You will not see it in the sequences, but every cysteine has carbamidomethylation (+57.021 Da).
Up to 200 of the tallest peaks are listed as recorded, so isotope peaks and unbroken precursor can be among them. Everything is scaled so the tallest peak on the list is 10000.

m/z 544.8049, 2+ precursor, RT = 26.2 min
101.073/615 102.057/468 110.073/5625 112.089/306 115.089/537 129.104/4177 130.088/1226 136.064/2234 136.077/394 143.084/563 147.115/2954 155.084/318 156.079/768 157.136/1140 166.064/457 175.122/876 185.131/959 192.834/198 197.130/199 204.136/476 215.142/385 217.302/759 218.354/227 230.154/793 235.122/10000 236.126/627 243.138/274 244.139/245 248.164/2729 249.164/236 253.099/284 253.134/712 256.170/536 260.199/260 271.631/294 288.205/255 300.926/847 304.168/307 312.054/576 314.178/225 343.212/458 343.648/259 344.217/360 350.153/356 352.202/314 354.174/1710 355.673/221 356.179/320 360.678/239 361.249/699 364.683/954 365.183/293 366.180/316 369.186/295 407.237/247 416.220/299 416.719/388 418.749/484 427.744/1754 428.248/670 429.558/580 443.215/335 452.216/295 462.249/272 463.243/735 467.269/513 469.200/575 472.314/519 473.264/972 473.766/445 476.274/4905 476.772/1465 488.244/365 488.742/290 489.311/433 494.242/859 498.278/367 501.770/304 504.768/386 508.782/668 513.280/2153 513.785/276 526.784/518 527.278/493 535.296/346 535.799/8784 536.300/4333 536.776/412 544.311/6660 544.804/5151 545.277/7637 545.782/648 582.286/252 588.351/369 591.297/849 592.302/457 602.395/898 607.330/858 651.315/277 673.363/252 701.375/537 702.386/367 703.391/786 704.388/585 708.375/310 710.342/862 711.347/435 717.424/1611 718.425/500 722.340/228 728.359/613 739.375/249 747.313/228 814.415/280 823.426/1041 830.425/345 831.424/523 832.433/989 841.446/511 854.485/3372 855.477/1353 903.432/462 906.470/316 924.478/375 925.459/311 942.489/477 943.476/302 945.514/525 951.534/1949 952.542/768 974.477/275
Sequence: HPHDIQITK - 99%
Modified residues: none
Calculated monoisotopic mass: 1087.5774 Da
Backbone bonds with an ion: 8 of 8
Observed mass: 1087.595 Da
Peptide ends: one end was not made by the enzyme
Annotated peaks: 101.07 -> Imm-Q, 110.07 -> Imm-H, 129.10 -> y1-H2O+, 130.09 -> y1-NH3+, 147.12 -> y1+, 197.13 -> internal IT-H2O, 215.14 -> internal IT, 230.15 -> y2-H2O+, 235.12 -> b2+, 236.13 -> b2+ iso1, 248.16 -> y2+, 249.16 -> y2+ iso1, 253.10 -> internal HD, 350.15 -> internal PHD, 354.17 -> b3-H2O+, 355.67 -> b6-H2O++, 361.25 -> y3+, 364.68 -> b6++, 365.18 -> b6++ iso1, 366.18 -> internal HDI, 427.74 -> y7++, 428.25 -> y7++ iso1, 467.27 -> y8-H2O++, 469.20 -> b4-H2O+, 476.27 -> y8++, 476.77 -> y8++ iso1, 489.31 -> y4+, 494.24 -> internal HDIQ, 535.80 -> precursor-H2O++, 536.30 -> precursor-H2O++ iso1, 544.80 -> precursor++, 582.29 -> b5-H2O+, 591.30 -> internal PHDIQ, 592.30 -> internal PHDIQ iso1, 602.40 -> y5+, 704.39 -> internal PHDIQI, 710.34 -> b6-H2O+, 711.35 -> b6-H2O+ iso1, 717.42 -> y6+, 718.43 -> y6+ iso1, 728.36 -> b6+, 823.43 -> b7-H2O+, 841.45 -> b7+, 854.49 -> y7+, 924.48 -> b8-H2O+, 925.46 -> b8-NH3+, 942.49 -> b8+, 951.53 -> y8+, 952.54 -> y8+ iso1

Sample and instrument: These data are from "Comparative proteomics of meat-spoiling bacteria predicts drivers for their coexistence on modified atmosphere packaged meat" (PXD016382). Sample details: material: bacterial cells; medium: meat simulation medium; time: exponential growth phase. The digest was prepared with trypsin. Setup: Q Exactive HF-X, HCD.